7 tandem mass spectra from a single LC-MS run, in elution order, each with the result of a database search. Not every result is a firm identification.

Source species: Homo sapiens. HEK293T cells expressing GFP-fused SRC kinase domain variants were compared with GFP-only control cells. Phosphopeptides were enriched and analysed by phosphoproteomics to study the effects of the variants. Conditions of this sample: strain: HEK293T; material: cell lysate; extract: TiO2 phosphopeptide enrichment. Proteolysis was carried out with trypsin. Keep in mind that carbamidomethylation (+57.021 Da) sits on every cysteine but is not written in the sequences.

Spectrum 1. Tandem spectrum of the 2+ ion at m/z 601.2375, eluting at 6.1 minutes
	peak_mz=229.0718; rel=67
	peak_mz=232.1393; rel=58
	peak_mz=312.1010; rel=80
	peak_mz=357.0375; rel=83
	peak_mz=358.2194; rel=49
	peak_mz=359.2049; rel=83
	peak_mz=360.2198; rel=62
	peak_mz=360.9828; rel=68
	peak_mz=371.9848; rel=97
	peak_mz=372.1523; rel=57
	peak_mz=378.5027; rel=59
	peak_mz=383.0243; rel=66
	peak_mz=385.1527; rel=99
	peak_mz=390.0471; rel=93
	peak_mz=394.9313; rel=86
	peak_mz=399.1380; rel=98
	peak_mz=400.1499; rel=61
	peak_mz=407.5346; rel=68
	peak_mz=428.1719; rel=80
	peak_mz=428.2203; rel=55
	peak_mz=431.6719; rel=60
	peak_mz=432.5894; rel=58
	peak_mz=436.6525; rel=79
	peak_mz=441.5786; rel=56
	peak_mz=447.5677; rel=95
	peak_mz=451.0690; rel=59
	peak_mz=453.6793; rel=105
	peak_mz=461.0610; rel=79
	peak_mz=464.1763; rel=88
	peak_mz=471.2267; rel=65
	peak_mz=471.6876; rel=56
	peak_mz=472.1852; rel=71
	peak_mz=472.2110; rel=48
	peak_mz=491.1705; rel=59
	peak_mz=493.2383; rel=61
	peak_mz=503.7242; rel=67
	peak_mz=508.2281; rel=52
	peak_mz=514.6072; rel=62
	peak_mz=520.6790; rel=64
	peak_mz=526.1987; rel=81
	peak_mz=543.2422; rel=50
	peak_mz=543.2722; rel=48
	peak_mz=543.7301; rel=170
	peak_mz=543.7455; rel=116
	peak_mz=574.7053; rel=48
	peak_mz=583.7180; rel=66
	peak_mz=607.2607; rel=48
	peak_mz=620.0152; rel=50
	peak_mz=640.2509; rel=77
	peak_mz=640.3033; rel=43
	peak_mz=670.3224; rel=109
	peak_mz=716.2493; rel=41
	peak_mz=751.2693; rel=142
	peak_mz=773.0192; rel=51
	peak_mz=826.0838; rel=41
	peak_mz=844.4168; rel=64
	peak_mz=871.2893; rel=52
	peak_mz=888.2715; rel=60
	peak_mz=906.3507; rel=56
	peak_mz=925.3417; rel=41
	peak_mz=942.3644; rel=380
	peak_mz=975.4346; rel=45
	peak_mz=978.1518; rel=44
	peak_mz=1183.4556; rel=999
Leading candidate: QMSSQNS[Phospho]PSR
Confidence: very likely, 95%
Modified residues: phosphorylation on S7
Chemical formula: C42H73N16O21PS
Theoretical neutral mass: 1200.4595 Da
Share of listed intensity explained: 20%
Source protein: Nuclear receptor coactivator 1 (NCOA1, Q15788)
Taxon: Homo sapiens
Matched peaks: 359.2049 = y3 +PSR | 526.1987 = y4 +S[Phospho] | 640.2509 = y5 +N | 428.1719 = y7++ +SQ | 942.3644 = y8 +S | 471.6876 = y8++ | 428.2203 = y4-H3PO4 | 670.3224 = y6-H3PO4 | 751.2693 = y6-NH3 | 925.3417 = y8-NH3 | 975.4346 = y9-H3PO4

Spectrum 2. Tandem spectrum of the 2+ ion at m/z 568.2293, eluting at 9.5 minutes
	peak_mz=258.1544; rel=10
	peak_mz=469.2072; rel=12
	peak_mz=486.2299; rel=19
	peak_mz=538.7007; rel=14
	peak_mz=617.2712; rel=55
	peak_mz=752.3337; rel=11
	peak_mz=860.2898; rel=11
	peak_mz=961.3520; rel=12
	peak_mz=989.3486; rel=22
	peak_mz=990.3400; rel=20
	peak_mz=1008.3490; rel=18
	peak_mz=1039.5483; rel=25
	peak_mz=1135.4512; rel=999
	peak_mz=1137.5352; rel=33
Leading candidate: AREEMY[Phospho]EK
Confidence: very likely, 90%
Modified residues: phosphorylation on Y6
Chemical formula: C44H71N12O19PS
Theoretical neutral mass: 1134.4417 Da
Share of listed intensity explained: 90%
Source protein: Progesterone-induced-blocking factor 1 (PIBF1, Q8WXW3)
Taxon: Homo sapiens
Matched peaks: 486.2299 = b4 | 617.2712 = b5 +M | 860.2898 = b6 +Y[Phospho] | 989.3486 = b7 +E | 469.2072 = b4-NH3 | 961.3520 = a7 | 1135.4512 = precursor

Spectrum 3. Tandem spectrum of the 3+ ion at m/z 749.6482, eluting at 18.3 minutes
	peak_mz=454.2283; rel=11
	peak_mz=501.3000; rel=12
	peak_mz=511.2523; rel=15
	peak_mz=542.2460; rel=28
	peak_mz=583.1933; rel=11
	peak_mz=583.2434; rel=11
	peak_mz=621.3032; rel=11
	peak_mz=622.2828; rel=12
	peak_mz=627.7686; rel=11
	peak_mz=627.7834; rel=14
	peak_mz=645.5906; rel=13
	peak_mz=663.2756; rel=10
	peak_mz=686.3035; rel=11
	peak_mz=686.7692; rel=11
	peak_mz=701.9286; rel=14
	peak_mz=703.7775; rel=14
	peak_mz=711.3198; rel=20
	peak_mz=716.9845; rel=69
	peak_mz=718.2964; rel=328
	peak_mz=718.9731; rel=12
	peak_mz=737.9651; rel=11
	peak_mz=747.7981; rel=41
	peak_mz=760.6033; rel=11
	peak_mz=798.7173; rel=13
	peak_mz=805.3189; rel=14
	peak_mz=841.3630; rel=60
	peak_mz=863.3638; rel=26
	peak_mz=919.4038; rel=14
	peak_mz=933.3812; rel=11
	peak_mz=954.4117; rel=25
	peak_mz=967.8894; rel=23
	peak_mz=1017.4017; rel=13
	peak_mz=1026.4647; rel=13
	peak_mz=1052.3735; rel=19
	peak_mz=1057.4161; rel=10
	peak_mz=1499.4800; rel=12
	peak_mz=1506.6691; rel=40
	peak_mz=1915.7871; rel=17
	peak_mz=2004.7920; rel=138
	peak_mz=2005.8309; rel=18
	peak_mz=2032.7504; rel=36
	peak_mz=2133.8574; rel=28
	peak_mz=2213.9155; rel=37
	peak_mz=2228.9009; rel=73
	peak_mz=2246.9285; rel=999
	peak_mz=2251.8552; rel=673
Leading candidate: LES[Phospho]IDNHSSTGGQSDQGYGSK
Confidence: toss-up, 60%
Not ruled out: LESIDNHSS[Phospho]TGGQSDQGYGSK - long shot, 15%; LESIDNHS[Phospho]STGGQSDQGYGSK - long shot, 10%; LESIDNHSST[Phospho]GGQSDQGYGSK - long shot, 5%
These differ only in where the modification sits.
Source protein: Isoform 2 of DENN domain-containing protein 4C (DENND4C, Q5VZ89-7)
Taxon: Homo sapiens
Matched peaks, taking the likeliest candidate: 454.2283 = y4 | 511.2523 = y5 +G | 841.3630 = y8 +SDQ | 1026.4647 = y10 +GQ | 542.2460 = y11++ +G | 919.4038 = y18++ | 2004.7920 = y19 +S[Phospho] | 2133.8574 = y20 +E | 703.7775 = b13++ | 621.3032 = y6-H2O | 622.2828 = y6-NH3 | 627.7686 = y13-NH3++ | 1915.7871 = b19-H3PO4 | 716.9845 = precursor-H3PO4+++ | 2246.9285 = precursor

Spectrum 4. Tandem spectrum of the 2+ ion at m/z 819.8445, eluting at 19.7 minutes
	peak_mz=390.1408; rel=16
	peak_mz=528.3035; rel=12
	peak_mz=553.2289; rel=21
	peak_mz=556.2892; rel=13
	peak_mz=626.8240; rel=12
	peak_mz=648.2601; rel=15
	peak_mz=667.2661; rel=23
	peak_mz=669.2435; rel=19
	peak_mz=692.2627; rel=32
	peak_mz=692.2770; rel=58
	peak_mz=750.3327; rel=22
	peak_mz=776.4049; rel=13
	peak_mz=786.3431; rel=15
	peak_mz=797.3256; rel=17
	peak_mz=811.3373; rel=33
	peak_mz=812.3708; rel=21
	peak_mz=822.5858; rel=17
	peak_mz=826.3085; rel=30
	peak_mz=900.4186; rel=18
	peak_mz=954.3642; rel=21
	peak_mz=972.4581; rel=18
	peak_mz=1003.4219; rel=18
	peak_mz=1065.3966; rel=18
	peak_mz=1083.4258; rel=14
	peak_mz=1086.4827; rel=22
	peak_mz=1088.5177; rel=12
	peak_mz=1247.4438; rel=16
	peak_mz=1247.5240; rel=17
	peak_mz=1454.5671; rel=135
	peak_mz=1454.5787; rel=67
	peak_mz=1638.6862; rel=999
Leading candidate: AIAHYEQSADYY[Phospho]K
Confidence: likely, 80%
Not ruled out: AIAHYEQSADY[Phospho]YK - long shot, 15%
These differ only in where the modification sits.
Matched peaks, taking the likeliest candidate: 390.1408 = y2 +Y[Phospho]K | 826.3085 = y6 | 954.3642 = y7 +Q | 692.2627 = y10++ +HYE | 1454.5671 = y11 +A | 556.2892 = b5 | 900.4186 = b8 +EQS | 1086.4827 = b10 +AD | 1065.3966 = y8-H2O | 811.3373 = precursor-NH3++ | 1638.6862 = precursor

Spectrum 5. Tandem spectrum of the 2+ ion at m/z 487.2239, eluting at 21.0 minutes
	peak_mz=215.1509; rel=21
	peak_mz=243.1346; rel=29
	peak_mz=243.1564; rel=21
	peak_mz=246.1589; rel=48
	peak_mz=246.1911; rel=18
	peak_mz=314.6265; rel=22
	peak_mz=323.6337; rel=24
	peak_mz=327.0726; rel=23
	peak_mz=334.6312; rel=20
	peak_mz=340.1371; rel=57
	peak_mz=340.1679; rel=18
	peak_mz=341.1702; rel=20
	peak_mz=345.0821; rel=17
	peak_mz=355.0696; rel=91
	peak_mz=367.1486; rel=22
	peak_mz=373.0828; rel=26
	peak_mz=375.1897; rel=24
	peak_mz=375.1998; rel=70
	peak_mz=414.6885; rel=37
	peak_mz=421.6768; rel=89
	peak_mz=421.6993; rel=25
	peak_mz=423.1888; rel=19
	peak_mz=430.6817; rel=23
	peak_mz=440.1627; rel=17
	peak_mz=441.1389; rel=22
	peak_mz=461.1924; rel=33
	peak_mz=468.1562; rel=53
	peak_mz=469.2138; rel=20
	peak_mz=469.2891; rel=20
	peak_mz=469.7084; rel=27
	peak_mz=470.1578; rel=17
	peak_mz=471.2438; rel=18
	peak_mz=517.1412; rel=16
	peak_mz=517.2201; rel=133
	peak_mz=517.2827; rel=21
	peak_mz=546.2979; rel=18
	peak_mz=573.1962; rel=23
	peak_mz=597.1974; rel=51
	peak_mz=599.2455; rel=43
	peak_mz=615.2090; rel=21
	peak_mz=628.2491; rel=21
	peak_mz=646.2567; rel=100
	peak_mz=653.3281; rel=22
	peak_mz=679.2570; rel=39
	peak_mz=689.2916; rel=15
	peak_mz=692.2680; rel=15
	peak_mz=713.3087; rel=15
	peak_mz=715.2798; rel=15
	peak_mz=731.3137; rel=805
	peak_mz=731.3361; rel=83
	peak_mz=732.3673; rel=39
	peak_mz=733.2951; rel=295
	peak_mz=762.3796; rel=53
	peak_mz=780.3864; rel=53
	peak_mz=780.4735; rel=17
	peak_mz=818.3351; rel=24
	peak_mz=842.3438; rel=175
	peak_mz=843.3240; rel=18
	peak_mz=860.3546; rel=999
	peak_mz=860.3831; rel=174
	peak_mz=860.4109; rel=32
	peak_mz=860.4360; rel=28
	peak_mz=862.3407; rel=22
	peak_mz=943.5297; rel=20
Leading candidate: IEY[Phospho]IEAR
Confidence: very likely, 90%
Modified residues: phosphorylation on Y3
Chemical formula: C40H65N10O16P
Theoretical neutral mass: 972.4318 Da
Share of listed intensity explained: 57%
Source protein: Protein BRICK1 (BRK1, Q8WUW1)
Taxon: Homo sapiens
Matched peaks: 246.1589 = y2 +AR | 375.1998 = y3 +E | 731.3137 = y5 +Y[Phospho]I | 860.3546 = y6 +E | 430.6817 = y6++ | 243.1346 = b2 +IE | 599.2455 = b4 +Y[Phospho]I | 713.3087 = y5-H2O | 842.3438 = y6-H2O | 843.3240 = y6-NH3 | 421.6768 = y6-H2O++ | 468.1562 = b3-H2O | 355.0696 = internal EY[Phospho]-H2O | 373.0828 = internal EY[Phospho] | 615.2090 = internal EY[Phospho]IE

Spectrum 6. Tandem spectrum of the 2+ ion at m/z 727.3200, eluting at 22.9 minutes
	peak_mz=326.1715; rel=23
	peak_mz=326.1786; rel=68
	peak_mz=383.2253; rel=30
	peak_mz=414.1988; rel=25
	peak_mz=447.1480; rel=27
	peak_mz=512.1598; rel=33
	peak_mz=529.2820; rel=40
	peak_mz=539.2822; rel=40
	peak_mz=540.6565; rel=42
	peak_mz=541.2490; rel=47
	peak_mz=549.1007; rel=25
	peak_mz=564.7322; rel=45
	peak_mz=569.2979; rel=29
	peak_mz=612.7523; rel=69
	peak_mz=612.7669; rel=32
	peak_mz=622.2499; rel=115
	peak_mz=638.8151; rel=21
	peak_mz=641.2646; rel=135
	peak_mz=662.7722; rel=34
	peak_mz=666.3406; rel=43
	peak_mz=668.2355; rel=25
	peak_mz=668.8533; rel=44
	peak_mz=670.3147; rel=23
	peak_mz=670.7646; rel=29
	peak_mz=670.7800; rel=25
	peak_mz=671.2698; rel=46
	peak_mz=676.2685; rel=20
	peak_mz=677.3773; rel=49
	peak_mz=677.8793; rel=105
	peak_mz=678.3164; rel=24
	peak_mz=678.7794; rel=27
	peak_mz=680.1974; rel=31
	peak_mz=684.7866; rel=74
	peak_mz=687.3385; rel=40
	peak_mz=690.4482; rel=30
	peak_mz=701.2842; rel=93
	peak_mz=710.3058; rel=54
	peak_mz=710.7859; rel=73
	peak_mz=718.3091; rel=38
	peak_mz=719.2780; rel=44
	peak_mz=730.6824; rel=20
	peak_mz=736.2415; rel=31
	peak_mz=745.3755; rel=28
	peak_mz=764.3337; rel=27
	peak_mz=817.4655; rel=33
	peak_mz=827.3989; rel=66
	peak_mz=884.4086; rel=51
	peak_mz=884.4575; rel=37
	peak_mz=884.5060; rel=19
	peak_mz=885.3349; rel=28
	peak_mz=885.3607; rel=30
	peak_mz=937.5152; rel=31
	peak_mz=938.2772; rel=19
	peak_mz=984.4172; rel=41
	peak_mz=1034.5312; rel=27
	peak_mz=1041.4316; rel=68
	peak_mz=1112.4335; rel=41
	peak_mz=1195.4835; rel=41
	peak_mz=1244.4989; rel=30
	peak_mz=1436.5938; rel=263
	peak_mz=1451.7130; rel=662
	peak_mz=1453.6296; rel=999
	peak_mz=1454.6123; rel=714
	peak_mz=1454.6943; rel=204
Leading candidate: LPDSGVY[Phospho]VCHAR
Confidence: very likely, 90%
Modified residues: phosphorylation on Y7
Chemical formula: C59H93N18O21PS
Theoretical neutral mass: 1452.6221 Da
Share of listed intensity explained: 27%
Source protein: Obscurin-like protein 1 (OBSL1, O75147)
Taxon: Homo sapiens
Matched peaks: 885.3349 = y6 | 984.4172 = y7 +V | 1041.4316 = y8 +G | 564.7322 = y9++ +S | 622.2499 = y10++ +D | 670.7800 = y11++ +P | 326.1715 = b3 +LPD | 569.2979 = b6 +SGV | 678.3164 = precursor-H3PO4++ | 718.3091 = precursor-H2O++ | 1453.6296 = precursor

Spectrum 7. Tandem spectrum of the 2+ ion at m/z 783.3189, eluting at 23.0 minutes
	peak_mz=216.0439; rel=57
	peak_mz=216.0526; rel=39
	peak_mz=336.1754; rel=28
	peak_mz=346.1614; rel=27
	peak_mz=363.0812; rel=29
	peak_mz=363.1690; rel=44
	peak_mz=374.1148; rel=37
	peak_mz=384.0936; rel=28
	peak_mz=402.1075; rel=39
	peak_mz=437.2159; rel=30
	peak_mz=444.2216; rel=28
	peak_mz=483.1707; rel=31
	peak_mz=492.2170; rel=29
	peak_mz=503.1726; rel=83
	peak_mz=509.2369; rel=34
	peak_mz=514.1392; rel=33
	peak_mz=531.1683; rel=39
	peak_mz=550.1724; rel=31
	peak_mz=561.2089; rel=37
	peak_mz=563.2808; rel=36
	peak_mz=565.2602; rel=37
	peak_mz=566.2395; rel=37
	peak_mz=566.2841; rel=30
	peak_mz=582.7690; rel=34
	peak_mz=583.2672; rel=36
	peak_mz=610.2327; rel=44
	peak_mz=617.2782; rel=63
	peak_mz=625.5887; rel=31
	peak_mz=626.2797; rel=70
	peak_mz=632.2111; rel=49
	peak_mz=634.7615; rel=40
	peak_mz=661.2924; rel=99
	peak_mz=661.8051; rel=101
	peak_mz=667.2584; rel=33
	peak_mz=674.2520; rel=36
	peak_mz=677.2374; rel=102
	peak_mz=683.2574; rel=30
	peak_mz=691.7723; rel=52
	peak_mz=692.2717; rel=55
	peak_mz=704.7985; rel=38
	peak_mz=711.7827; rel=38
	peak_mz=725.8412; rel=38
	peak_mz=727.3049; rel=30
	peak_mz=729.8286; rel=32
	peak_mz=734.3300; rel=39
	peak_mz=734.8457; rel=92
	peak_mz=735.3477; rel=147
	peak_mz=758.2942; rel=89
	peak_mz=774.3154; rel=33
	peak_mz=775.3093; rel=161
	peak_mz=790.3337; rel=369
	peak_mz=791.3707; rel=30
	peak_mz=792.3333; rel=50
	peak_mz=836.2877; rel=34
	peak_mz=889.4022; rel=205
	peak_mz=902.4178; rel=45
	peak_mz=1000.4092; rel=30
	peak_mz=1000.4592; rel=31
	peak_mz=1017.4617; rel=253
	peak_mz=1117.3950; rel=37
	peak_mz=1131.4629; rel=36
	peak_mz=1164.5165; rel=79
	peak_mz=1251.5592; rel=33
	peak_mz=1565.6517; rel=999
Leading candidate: Y[Phospho]ASFQVENDQER
Confidence: near certain, 99%
Modified residues: phosphorylation on Y1
Chemical formula: C63H93N18O27P
Theoretical neutral mass: 1564.6195 Da
Share of listed intensity explained: 41%
Source protein: Protein transport protein Sec24C (SEC24C, P53992)
Taxon: Homo sapiens
Matched peaks: 661.2924 = y5 | 790.3337 = y6 +E | 889.4022 = y7 +V | 1017.4617 = y8 +Q | 509.2369 = y8++ | 1164.5165 = y9 +F | 582.7690 = y9++ | 1251.5592 = y10 +S | 626.2797 = y10++ | 661.8051 = y11++ +A | 402.1075 = b3 +Y[Phospho]AS | 677.2374 = b5 +FQ | 617.2782 = y10-H2O++ | 384.0936 = b3-H2O | 531.1683 = b4-H2O | 758.2942 = b6-H2O | 1117.3950 = b9-NH3 | 216.0439 = a1 | 374.1148 = a3 | 734.3300 = precursor-H3PO4++ | 774.3154 = precursor-H2O++ | 363.1690 = internal SFQ | 583.2672 = y9++ 13C